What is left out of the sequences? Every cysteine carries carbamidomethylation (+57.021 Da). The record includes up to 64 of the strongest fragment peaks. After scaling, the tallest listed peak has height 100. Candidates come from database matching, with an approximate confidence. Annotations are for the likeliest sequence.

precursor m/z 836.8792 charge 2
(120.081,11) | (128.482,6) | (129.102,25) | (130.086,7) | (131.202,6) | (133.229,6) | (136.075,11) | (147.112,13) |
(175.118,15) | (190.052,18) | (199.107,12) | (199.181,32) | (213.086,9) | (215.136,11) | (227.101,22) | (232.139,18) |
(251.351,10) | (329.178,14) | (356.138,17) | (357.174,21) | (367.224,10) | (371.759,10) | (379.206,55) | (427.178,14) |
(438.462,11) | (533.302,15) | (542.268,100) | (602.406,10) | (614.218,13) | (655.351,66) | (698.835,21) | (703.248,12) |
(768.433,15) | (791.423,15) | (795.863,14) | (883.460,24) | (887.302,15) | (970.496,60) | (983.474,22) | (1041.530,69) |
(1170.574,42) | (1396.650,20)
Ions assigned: 542.268 [y4]; 1041.530 [y9]; 655.351 [y5]; 970.496 [y8]; 379.206 [y3]; 1170.574 [y10]; 883.460 [y7]; 227.101 [int. PE]; 698.835 [y12++]; 1396.650 [y12]; 190.052 [b1]; 232.139 [y2]; 175.118 [y1]; 887.302 [b8-H2O]; 768.433 [y6]; 427.178 [int. PEEA]; 199.107 [int. PE-CO]; 703.248 [b6]; 136.075 [immonium Y]; 120.081 [immonium F]; 213.086 [b2-CH4SO]
Best candidate: (+42.01)-M(+15.99)SPEEASDIIYFGR - high
Mods: acetylation on the N-terminus and oxidation on M1
Formula: C73H109N17O26S
Mass error: -0.7 ppm
Explained intensity: 69%
Cleavages seen: 12 of 13
Organism: Homo sapiens
Residues whose order the peaks leave open: P3-E4

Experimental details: The sample comes from Homo sapiens. For these spectra the fragmentation method was HCD.